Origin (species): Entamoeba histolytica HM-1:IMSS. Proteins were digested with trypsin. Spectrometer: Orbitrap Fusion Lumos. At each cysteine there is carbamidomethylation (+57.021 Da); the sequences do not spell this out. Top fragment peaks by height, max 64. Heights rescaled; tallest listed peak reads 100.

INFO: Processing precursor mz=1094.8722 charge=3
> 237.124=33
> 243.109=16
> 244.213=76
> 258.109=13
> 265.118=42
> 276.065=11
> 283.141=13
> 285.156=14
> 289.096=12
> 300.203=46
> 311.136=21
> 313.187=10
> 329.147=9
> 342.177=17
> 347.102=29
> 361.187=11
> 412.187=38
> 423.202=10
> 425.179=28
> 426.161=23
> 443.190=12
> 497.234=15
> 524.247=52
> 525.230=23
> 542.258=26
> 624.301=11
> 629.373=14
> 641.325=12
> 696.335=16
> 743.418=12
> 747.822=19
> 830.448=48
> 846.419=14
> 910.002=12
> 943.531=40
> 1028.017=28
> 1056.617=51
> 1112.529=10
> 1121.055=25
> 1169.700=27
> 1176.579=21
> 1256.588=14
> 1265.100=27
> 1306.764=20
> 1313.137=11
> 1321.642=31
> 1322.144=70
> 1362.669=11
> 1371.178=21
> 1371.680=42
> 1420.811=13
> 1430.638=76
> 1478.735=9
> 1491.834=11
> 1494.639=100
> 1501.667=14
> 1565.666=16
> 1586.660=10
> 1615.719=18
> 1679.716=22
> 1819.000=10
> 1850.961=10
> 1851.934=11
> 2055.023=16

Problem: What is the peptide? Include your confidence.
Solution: EAGANVVLCQWGFDDEANHLLLSNGINAVR
How sure: firm

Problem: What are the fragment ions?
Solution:
int GAN	243.109
b3	258.109
int ANV	285.156
int CQ	289.096
b4-H2O	311.136
int NVV	313.187
b4	329.147
int GANV	342.177
b5-H2O	425.179
b5-NH3	426.161
b5	443.190
b6-H2O	524.247
b6-NH3	525.230
b6	542.258
b7-NH3	624.301
y6	629.373
b7	641.325
y7	743.418
y8	830.448
y9	943.531
y19²⁺	1028.017
y10	1056.617
y20²⁺	1121.055
y11	1169.700
y21-NH3²⁺	1176.579
y22-NH3²⁺	1256.588
y22²⁺	1265.100
y12	1306.764
y23-NH3²⁺	1313.137
y23²⁺	1321.642
y23²⁺+i	1322.144
y24-NH3²⁺	1362.669
y24²⁺	1371.178
y24²⁺+i	1371.680
y13	1420.811
y14	1491.834
y19	2055.023

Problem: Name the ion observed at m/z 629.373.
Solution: m/z: 629.373 | Ion: y6 | Description: the last 6 residues (GINAVR), charge 1+

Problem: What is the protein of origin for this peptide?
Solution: T-complex protein 1 subunit epsilon (EHI_155450, C4LW96), residues 289 to 318.